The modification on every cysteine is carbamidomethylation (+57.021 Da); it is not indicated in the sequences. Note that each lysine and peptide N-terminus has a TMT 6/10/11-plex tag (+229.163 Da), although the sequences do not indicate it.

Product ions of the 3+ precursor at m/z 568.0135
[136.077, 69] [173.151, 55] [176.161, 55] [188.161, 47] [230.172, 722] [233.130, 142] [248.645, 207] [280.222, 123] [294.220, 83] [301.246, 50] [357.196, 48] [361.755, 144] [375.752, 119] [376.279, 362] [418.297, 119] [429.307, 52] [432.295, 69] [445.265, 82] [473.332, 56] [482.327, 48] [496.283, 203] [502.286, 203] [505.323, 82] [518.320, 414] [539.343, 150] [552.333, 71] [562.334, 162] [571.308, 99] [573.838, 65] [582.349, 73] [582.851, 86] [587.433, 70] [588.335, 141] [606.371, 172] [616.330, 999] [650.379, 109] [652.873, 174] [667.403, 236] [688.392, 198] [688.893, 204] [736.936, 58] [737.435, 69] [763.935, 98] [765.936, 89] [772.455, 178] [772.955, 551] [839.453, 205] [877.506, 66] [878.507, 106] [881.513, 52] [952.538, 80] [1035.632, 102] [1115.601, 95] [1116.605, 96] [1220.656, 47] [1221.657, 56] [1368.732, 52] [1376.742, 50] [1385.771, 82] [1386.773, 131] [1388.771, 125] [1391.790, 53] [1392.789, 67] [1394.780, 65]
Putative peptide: KYLGDQYK - 99%
Modifications: only the fixed ones; Calculated mass: 1701.0070 Da; Matched intensity: 37%; From protein: Arsenate reductase (arsC, B8G153); Residues: 26-33; Protein's organism: Desulfitobacterium hafniense; Neutral mass: 1701.019 Da
Annotation: 136.077 imm Y, 230.172 whole tag, 294.220 b1++, 375.752 b2++, 376.279 y1+, 432.295 b3++, 518.320 b5++, 539.343 y2+, 562.334 precursor-NH3+++, 573.838 b6-NH3++, 582.349 b6++, 582.851 b6++ isotope, 587.433 b1+, 650.379 y3-NH3+, 667.403 y3+, 839.453 y5+, 952.538 y6+, 1035.632 b5+, 1115.601 y7+, 1116.605 y7+ isotope

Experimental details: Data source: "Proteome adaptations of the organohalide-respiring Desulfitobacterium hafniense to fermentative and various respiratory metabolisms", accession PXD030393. Source species: Desulfitobacterium hafniense DCB-2. The sample: strain: DCB-2; material: cells; extract: OFF-Gel peptide fraction; fraction: 11. Protease used: trypsin. Acquisition: HCD on Orbitrap Fusion Lumos.